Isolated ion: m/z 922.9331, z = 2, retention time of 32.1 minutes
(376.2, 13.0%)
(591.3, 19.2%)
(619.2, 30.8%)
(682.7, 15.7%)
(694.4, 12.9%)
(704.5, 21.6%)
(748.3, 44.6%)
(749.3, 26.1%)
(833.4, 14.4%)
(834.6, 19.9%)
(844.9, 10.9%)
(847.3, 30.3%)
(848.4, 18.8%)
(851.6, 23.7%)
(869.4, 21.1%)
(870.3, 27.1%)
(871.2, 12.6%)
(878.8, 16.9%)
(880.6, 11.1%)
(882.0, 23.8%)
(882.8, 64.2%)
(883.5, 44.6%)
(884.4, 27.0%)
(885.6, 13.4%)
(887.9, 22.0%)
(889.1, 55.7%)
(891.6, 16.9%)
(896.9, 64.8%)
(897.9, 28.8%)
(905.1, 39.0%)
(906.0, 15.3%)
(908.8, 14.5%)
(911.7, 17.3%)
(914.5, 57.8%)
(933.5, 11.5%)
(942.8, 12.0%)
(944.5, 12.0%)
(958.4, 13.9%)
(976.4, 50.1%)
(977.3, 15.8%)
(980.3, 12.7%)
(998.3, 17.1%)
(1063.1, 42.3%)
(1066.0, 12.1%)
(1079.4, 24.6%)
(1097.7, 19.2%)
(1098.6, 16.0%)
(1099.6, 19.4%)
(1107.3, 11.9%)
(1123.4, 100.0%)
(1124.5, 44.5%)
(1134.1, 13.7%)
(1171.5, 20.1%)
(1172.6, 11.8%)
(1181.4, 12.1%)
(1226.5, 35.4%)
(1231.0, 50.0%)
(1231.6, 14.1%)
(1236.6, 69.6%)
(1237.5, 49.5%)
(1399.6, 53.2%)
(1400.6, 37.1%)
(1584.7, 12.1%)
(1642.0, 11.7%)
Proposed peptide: TGSSLYLFEVEQDDNK (prob. 99%)
Modified residues: none
Formula: C80H121N19O31
Mass error: +2.2 ppm
Bonds covered: 9 of 15
Taxon: Eubacterium limosum
Annotation:
(376.2, 13.0%) (y3)
(591.3, 19.2%) (b6-H2O)
(619.2, 30.8%) (y5)
(682.7, 15.7%) (?)
(694.4, 12.9%) (a7)
(704.5, 21.6%) (?)
(748.3, 44.6%) (y6)
(749.3, 26.1%) (y6 13C)
(833.4, 14.4%) (?)
(834.6, 19.9%) (?)
(844.9, 10.9%) (?)
(847.3, 30.3%) (y7)
(848.4, 18.8%) (y7 13C)
(851.6, 23.7%) (?)
(869.4, 21.1%) (b8)
(870.3, 27.1%) (?)
(871.2, 12.6%) (?)
(878.8, 16.9%) (?)
(880.6, 11.1%) (?)
(882.0, 23.8%) (?)
(882.8, 64.2%) (?)
(883.5, 44.6%) (?)
(884.4, 27.0%) (?)
(885.6, 13.4%) (?)
(887.9, 22.0%) (?)
(889.1, 55.7%) (?)
(891.6, 16.9%) (?)
(896.9, 64.8%) (?)
(897.9, 28.8%) (?)
(905.1, 39.0%) (?)
(906.0, 15.3%) (?)
(908.8, 14.5%) (?)
(911.7, 17.3%) (?)
(914.5, 57.8%) (?)
(933.5, 11.5%) (?)
(942.8, 12.0%) (?)
(944.5, 12.0%) (?)
(958.4, 13.9%) (y8-H2O)
(976.4, 50.1%) (y8)
(977.3, 15.8%) (y8 13C)
(980.3, 12.7%) (?)
(998.3, 17.1%) (?)
(1063.1, 42.3%) (?)
(1066.0, 12.1%) (?)
(1079.4, 24.6%) (b10-H2O)
(1097.7, 19.2%) (?)
(1098.6, 16.0%) (?)
(1099.6, 19.4%) (?)
(1107.3, 11.9%) (?)
(1123.4, 100.0%) (y9)
(1124.5, 44.5%) (y9 13C)
(1134.1, 13.7%) (?)
(1171.5, 20.1%) (?)
(1172.6, 11.8%) (?)
(1181.4, 12.1%) (?)
(1226.5, 35.4%) (b11)
(1231.0, 50.0%) (?)
(1231.6, 14.1%) (?)
(1236.6, 69.6%) (y10)
(1237.5, 49.5%) (y10 13C)
(1399.6, 53.2%) (y11)
(1400.6, 37.1%) (y11 13C)
(1584.7, 12.1%) (b14)
(1642.0, 11.7%) (?)

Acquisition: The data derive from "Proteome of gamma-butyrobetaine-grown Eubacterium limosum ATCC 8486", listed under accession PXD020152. Sampled organism(s): Eubacterium limosum. Experimental condition: strain: ATCC 8486; genome: CP019962.1; material: cells; treatment: gamma-butyrobetaine as growth substrate; dose: 50 mM; medium: defined anaerobic low salt medium. The peptides come from proteins digested with trypsin. Run on Orbitrap Fusion. The fragment scans are low resolution (about ±0.5 m/z).